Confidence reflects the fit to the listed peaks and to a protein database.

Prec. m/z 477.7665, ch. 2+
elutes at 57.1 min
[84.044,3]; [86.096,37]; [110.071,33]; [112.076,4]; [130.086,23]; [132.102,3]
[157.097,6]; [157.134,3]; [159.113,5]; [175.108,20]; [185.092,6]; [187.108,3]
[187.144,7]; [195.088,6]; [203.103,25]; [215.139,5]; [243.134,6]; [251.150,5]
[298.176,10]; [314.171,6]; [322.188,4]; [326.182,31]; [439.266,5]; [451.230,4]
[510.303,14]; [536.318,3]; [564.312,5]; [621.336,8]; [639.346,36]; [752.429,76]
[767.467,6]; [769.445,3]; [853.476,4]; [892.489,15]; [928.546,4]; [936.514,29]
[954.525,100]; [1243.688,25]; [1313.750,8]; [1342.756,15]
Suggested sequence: TTIEAIHGL
Probability: 99%
Formula: C42H71N11O14; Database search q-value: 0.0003; Source protein: COP9 signalosome complex subunit 5 (COPS5, Q92905); Organism: Homo sapiens; Neutral mass: 953.518 Da
Peak assignments:
[84.044,3] "imm E-18"; [86.096,37] "imm L/I"; [110.071,33] "imm H"; [112.076,4] "?"; [130.086,23] "?"; [132.102,3] "y1"
[157.097,6] "?"; [157.134,3] "?"; [159.113,5] "?"; [175.108,20] "a2"; [185.092,6] "b2-18"; [187.108,3] "?"
[187.144,7] "internal TI-28"; [195.088,6] "internal HG"; [203.103,25] "b2"; [215.139,5] "internal TI"; [243.134,6] "internal IE"; [251.150,5] "internal IH"
[298.176,10] "b3-18"; [314.171,6] "internal IEA"; [322.188,4] "internal AIH"; [326.182,31] "y3"; [439.266,5] "y4"; [451.230,4] "internal EAIH"
[510.303,14] "y5"; [536.318,3] "?"; [564.312,5] "?"; [621.336,8] "y6-18"; [639.346,36] "y6"; [752.429,76] "y7"
[767.467,6] "?"; [769.445,3] "?"; [853.476,4] "y8"; [892.489,15] "?"; [928.546,4] "?"; [936.514,29] "?"
[954.525,100] "p"; [1243.688,25] "?"; [1313.750,8] "?"; [1342.756,15] "?"

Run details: Sample organism: Homo sapiens. Take into account that no protease digestion was applied to these peptides. Run on Orbitrap Fusion.